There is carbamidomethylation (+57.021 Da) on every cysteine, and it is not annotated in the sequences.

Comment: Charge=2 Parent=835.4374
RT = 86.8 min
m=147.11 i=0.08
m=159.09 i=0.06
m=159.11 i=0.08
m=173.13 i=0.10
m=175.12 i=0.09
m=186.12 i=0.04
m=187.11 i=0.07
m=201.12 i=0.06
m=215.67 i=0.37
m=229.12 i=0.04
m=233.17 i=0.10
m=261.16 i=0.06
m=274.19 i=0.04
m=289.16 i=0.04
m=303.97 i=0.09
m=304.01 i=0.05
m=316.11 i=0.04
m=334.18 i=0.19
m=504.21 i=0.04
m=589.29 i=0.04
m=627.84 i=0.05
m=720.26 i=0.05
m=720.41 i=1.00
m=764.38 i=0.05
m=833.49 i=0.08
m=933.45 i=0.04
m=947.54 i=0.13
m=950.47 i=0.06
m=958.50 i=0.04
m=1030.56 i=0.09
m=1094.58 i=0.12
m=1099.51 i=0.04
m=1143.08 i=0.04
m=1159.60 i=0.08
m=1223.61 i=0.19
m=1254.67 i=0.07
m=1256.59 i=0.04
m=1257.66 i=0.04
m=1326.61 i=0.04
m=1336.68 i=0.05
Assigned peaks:
  175.12 y_1 +R
  274.19 y_2 +V
  720.41 y_6
  833.49 y_7 +I
  947.54 y_8 +N
  1094.58 y_9 +M[Oxidation]
  1223.61 y_10 +E
  187.11 b_2 +SV
  334.18 b_3 +F
  950.47 b_8
  933.45 b_8-NH3
  159.11 a_2
  233.17 internal FL-CO
  261.16 internal FL
  504.21 internal LEM[Oxidation]N
Sequence: SVFLEM[Oxidation]NIPYSVVR (confidence 99%)
Mods: oxidation on M6; Elemental formula: C76H120N18O22S; Explained intensity: 58%; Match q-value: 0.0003; Protein match: Complement C5 (C5, F1MY85); Organism: Bos taurus; Precursor neutral mass: 1668.860 Da; Residues the ladder does not order: S1-V2, P9-V12

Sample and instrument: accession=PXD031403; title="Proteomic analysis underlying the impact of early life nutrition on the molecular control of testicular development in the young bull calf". Organism of origin: Bos taurus. Conditions of this sample: material: testes parenchyma. Cleaved with trypsin. Fragmentation: HCD; instrument: Q Exactive.